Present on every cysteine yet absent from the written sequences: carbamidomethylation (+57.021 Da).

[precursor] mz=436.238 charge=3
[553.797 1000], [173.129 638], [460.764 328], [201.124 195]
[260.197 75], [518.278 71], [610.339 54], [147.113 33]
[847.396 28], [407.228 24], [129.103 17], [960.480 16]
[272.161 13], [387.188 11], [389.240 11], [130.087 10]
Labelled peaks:
y1 +K	147.113
y2 +I	260.197
y3 +E	389.240
y7²⁺	460.764
y8²⁺ +D	518.278
y9²⁺ +A	553.797
y10²⁺ +L	610.339
y10³⁺	407.228
b2 +SL	201.124
b3 +A	272.161
b4 +D	387.188
y1-H2O	129.103
y1-NH3	130.087
a2	173.129
Rank 1: SLADIRFDEIK
Est. probability: 0.99
Intensity explained: 98% | Observed mass: 1305.692 Da

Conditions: Recorded for this sample: run type: standard. Fragment ions were generated by HCD. Source: synthetic peptides.